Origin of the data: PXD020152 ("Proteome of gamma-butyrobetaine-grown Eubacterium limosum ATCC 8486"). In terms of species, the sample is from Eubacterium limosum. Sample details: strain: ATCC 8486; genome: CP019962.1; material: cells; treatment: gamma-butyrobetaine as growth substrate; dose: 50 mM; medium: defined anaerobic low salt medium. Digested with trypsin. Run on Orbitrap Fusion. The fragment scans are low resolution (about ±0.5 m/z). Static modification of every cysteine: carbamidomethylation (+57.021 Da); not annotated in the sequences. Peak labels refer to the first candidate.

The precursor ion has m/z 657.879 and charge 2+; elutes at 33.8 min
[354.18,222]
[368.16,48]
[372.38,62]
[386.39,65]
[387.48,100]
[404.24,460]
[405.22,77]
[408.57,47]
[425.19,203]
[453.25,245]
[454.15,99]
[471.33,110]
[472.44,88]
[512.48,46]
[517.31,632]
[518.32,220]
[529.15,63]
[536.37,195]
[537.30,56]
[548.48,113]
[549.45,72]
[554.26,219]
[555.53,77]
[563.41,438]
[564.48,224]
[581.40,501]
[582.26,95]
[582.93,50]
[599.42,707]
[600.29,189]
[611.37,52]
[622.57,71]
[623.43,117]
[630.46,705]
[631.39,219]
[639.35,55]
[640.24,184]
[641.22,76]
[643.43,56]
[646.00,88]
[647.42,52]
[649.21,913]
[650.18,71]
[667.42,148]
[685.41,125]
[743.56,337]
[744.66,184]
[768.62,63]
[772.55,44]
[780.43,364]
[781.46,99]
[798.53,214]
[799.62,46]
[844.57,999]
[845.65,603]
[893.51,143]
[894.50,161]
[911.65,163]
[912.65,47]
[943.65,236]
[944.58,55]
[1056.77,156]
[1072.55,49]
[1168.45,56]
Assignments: y7 at 844.57, precursor-H2O++ at 649.21, y5 at 630.46, y4 at 517.31, y7 13C at 845.65, y3 at 404.24, b7-H2O at 780.43, y6 at 743.56, b4-H2O at 453.25, y8 at 943.65, b3-H2O at 354.18, y4 13C at 518.32, y5 13C at 631.39, b5-H2O at 554.26, b7 at 798.53, y6 13C at 744.66, b8 at 911.65, y9 at 1056.77, b6-H2O at 667.42, b8-H2O at 893.51, b6 at 685.41, b4 at 471.33, b7-H2O 13C at 781.46, b4-H2O 13C at 454.15, y3 13C at 405.22, y8 13C at 944.58, b8 13C at 912.65, b7 13C at 799.62
Proposed peptide: EELVTLLIQEK
Confidence: secure, 99%
Elemental formula: C59H103N13O20; Monoisotopic mass: 1313.7442 Da; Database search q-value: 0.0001; Taxon: Eubacterium limosum; Observed mass: 1313.743 Da